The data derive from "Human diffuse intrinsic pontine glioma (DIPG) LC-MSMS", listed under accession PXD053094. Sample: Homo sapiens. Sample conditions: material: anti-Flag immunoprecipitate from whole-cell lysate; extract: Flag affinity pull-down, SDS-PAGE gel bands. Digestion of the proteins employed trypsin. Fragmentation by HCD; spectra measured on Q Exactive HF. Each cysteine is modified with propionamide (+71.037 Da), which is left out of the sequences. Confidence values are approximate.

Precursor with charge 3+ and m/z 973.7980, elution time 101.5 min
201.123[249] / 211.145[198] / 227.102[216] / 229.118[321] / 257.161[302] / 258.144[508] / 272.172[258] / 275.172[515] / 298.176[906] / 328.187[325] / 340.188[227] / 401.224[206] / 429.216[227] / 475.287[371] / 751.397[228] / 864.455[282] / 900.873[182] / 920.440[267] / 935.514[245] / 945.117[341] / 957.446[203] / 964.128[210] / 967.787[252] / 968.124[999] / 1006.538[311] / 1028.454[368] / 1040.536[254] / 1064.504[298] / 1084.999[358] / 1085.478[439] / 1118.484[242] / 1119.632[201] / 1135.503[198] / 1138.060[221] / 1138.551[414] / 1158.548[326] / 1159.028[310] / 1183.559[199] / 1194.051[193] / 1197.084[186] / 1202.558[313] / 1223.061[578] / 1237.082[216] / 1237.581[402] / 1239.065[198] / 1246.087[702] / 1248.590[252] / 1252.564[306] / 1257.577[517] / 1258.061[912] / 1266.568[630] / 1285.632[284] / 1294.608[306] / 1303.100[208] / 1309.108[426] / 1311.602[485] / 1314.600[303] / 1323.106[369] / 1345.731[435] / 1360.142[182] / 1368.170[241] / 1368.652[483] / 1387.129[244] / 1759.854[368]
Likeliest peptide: SPLMSEFQSQISSNPELAAIFESIQK + a calcium ion in place of two protons (+37.947 Da) (site open)
Estimated probability: 90%
Protein: Cullin-associated NEDD8-dissociated protein 1 (CAND1, Q86VP6)
Protein's organism: Homo sapiens
Peak identities: 257.161 (y(2)-H2O), 258.144 (y(2)-NH3), 275.172 (y(2)), 298.176 (b(3)), 401.224 (a(4)), 429.216 (b(4)), 475.287 (y(4)), 751.397 (y(6)), 935.514 (y(8)), 967.787 (prec-H2O(3+)), 968.124 (prec-NH3(3+)), 1006.538 (y(9)), 1064.504 (y(19)(2+)), 1118.484 (b(10)-NH3), 1119.632 (y(10)), 1135.503 (b(10)), 1138.060 (y(20)(2+)), 1194.051 (y(21)-NH3(2+)), 1202.558 (y(21)(2+)), 1237.082 (y(22)-H2O(2+)), 1237.581 (y(22)-NH3(2+)), 1246.087 (y(22)(2+)), 1248.590 (b(11)), 1303.100 (y(23)-NH3(2+)), 1311.602 (y(23)(2+)), 1368.170 (y(24)(2+))